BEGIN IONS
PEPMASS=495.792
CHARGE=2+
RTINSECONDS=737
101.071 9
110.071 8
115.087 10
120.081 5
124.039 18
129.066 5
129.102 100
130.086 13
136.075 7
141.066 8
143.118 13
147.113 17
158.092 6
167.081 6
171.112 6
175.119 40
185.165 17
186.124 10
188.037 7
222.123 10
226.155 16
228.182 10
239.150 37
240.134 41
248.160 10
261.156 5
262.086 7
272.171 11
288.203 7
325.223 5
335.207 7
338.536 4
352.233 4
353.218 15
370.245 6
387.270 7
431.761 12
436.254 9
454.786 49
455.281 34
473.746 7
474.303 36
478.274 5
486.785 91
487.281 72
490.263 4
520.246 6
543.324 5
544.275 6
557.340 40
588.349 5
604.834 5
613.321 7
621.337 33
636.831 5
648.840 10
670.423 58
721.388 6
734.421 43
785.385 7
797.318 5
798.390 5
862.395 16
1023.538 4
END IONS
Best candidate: QKIM[+15.9949]SVIR
Probability: 99%
Molecular formula: C42H79N13O12S; Matched intensity: 51%; Bond coverage: 7 of 7; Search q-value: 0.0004; From protein: Sarcoplasmic/endoplasmic reticulum calcium ATPase 2 (ATP2A2, P16615); Residues: 542-549; Taxon: Homo sapiens; Measured neutral mass: 989.569 Da; Order not fixed by the main ion series: none
Identified fragments: a1 101.071 | y1-NH3 158.092 | y1 175.119 | b2-H2O 239.150 | b2-NH3 240.134 | y2 288.203 | b3-H2O 352.233 | b3-NH3 353.218 | b3 370.245 | y3 387.270 | y7++ 431.761 | y4 474.303 | prec-H2O++ 486.785 | prec-NH3++ 487.281 | y5-CH4SO 557.340 | y5 621.337 | y6-CH4SO 670.423 | y6 734.421

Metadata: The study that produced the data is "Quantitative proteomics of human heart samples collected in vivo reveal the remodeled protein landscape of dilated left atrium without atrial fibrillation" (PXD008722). This one is from Homo sapiens. Experimental condition: material: right atrium biopsy; clinical group: mitral valve regurgitation; fraction: 9. Enzyme: trypsin. Fragmentation was carried out by HCD, with Q Exactive as the instrument.